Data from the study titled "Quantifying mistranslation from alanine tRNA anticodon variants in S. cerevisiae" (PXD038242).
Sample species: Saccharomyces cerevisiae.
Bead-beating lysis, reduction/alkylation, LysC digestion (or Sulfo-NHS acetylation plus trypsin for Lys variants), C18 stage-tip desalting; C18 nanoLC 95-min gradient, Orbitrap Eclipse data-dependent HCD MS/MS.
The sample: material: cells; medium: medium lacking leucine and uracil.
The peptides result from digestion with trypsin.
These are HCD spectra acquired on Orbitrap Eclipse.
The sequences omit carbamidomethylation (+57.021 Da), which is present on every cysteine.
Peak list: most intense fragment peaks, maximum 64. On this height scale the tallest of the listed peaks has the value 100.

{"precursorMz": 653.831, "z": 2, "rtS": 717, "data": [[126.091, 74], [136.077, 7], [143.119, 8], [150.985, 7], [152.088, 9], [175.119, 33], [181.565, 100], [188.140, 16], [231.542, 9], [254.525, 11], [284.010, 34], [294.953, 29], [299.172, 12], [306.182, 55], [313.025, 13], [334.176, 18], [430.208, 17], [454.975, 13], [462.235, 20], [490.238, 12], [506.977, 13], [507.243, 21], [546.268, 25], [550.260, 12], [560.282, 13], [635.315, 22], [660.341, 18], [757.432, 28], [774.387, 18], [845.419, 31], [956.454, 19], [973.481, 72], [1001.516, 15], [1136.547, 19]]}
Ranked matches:
#1 K(+42.01)YQANK(+42.01)NSNR 90%
Modified residues: acetylation on K1 and acetylation on K6
Molecular formula: C54H87N19O19
Theoretical neutral mass: 1305.6426 Da
Share of listed intensity explained: 49%
From protein: Small ribosomal subunit protein bS18m (RSM18, P40033)
Protein positions: 70-79
Organism: Saccharomyces cerevisiae
Order taken from the database: N7-N9
Interpreted peaks: 175.12 (y1), 490.24 (y4), 660.34 (y5), 774.39 (y6), 845.42 (y7), 973.48 (y8), 1136.55 (y9), 334.18 (b2), 462.24 (b3), 956.45 (y8-17), 143.12 (a1), 306.18 (a2), 126.09 (Imm-K(ac)-17), 136.08 (Imm-Y)